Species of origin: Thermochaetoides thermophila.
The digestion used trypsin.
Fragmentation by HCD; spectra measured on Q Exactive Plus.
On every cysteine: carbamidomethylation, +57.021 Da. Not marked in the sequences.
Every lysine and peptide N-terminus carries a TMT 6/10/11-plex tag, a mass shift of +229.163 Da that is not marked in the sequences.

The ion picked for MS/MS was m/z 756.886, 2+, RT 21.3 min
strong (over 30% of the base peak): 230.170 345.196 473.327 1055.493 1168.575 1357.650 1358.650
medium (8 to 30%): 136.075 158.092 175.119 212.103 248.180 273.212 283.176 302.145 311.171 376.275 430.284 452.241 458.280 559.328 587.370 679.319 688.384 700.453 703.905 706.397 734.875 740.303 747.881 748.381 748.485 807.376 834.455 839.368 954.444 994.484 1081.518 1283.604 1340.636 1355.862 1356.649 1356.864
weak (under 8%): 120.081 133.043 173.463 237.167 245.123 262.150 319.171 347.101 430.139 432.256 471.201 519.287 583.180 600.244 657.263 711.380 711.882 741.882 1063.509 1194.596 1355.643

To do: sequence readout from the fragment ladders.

The neutral mass calculated from the precursor m/z 756.886 and charge 2+ is 1511.757 Da.

Starting from water plus a proton (19.018), the y series reads from the C-terminus:
y1 175.119: +156.101 = R
y2 262.150: +87.031 = S
y3 319.171: +57.021 = G
y4 432.256: +113.085 = L/I
y5 519.287: +87.031 = S
y6 679.319: +160.032 = C(+57.02)
y7 807.376: +128.057 = Q
y8 954.444: +147.068 = F
y9 1055.493: +101.049 = T
y10 1168.575: +113.082 = L/I
Whole peptide (MH+) minus the last y ion: 344.19 = D with the terminal +229.16

Start at 1.007 (a proton) and follow the b series from the N-terminus:
b1 345.196: +344.189 = D with the terminal +229.16
b2 458.280: +113.084 = L/I
b3 559.328: +101.048 = T
b4 706.397: +147.069 = F
b5 834.455: +128.058 = Q
b6 994.484: +160.029 = C(+57.02)
b7 1081.518: +87.034 = S
b8 1194.596: +113.078 = L/I
Remainder from the last b ion to MH+ minus water: 300.16 = an unresolved gap

Match: DITFQCSLGSR, calculated mass 1511.761 Da. Telling L from I takes more than these masses.

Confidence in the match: confident
Identified fragments: Imm-F (120.081), Imm-C(cam) (133.043), y1-17 (158.092), y1 (175.119), intact tag (230.170), y2-17 (245.123), y2 (262.150), y3-17 (302.145), y3 (319.171), b1 (345.196), a2 (430.284), y4 (432.256), b2 (458.280), y5 (519.287), b3 (559.328), y6 (679.319), b4-18 (688.384), b4 (706.397), parent-18^2 (747.881), parent-18^2+i (748.381), y7 (807.376), b5 (834.455), y8 (954.444), b6 (994.484), y9 (1055.493), b7-18 (1063.509), b7 (1081.518), y10 (1168.575), b8 (1194.596)